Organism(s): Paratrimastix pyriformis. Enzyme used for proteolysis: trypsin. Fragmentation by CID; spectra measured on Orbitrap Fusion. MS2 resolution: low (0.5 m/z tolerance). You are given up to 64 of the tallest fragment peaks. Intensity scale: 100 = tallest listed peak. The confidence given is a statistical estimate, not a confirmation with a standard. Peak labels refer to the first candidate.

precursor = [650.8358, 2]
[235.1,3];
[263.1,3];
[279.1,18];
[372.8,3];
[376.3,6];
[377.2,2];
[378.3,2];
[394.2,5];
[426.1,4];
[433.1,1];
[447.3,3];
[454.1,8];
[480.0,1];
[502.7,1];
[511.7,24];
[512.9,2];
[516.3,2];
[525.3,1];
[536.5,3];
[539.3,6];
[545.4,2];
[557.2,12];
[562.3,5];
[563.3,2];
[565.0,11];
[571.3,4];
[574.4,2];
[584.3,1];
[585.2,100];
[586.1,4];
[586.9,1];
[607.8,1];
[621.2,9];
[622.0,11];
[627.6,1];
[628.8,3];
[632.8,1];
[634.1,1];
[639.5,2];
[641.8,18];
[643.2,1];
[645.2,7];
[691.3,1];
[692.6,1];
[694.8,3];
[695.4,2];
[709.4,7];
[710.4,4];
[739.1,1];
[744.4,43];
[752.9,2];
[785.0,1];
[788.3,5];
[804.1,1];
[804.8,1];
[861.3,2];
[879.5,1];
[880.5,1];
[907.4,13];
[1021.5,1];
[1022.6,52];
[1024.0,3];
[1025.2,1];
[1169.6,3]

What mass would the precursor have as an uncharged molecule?
1299.657 Da, i.e. (m/z − 1.00728) × 2.

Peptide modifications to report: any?
Yes, the peptide is modified: a TMT 6/10/11-plex tag on the N-terminus.

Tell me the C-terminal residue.
L/I = leucine or isoleucine.

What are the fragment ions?
y2 = 279.1 | y3-18 = 376.3 | y3-18 iso1 = 377.2 | y3 = 394.2 | y4-18 = 539.3 | y4 = 557.2 | precursor-18^2 = 641.8 | b4 = 645.2 | b5 = 744.4 | b6 = 907.4 | b7 = 1022.6 | b8 = 1169.6

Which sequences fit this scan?
(tmt)-TNAEVYDFL (0.99)

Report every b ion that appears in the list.
b4, b5, b6, b7 and b8.